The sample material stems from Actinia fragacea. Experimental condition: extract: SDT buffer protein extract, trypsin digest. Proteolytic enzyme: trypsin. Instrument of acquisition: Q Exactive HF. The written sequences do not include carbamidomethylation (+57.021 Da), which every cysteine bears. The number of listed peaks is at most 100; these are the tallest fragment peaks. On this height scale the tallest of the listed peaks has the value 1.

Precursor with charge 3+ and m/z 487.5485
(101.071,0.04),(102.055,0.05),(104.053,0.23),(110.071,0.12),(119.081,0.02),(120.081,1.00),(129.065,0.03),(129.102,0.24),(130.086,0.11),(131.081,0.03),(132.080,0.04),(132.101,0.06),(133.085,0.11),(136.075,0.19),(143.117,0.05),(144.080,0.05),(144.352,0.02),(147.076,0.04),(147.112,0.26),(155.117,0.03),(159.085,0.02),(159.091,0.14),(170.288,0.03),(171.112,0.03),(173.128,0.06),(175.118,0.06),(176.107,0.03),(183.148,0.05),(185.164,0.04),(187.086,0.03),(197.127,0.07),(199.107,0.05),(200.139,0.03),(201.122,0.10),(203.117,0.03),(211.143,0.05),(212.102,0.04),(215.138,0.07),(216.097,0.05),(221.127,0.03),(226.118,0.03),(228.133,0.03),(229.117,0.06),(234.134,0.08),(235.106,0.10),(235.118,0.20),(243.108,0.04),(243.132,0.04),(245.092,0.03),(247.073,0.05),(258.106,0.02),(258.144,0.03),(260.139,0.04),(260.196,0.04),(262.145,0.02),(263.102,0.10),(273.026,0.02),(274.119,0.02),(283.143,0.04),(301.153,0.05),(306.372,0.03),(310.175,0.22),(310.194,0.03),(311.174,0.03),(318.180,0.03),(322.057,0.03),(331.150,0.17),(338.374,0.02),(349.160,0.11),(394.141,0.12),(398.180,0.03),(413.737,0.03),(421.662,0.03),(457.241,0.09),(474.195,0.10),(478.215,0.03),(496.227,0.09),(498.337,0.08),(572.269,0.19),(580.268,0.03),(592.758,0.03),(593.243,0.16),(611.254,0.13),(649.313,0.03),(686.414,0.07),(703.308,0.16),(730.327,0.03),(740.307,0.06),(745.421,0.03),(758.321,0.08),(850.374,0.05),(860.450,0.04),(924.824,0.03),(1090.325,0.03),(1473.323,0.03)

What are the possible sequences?
HPNFDFMDFYK [99%]

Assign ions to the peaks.
104.053 = immonium M, 110.071 = immonium H, 120.081 = immonium F, 129.102 = y1-H2O, 130.086 = y1-NH3, 136.075 = immonium Y, 147.076 = y2-NH3(2+), 147.112 = y1, 212.102 = internal PN, 235.106 = internal FD-CO, 235.118 = b2, 247.073 = internal MD, 263.102 = internal FD, 310.175 = y2, 331.150 = b3-H2O, 349.160 = b3, 394.141 = internal DFM, 457.241 = y3, 474.195 = y7-H2O(2+), 478.215 = b4-H2O, 496.227 = b4, 572.269 = y4, 593.243 = b5-H2O, 611.254 = b5, 703.308 = y5, 730.327 = a6, 740.307 = b6-H2O, 758.321 = b6, 850.374 = y6

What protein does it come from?
Alanine--glyoxylate aminotransferase (LOC116301113, A0A6P8IH56, Actinia tenebrosa), residues 357 to 367.

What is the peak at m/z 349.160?
m/z 349.160: b3, the first 3 residues (HPN), charge 1+.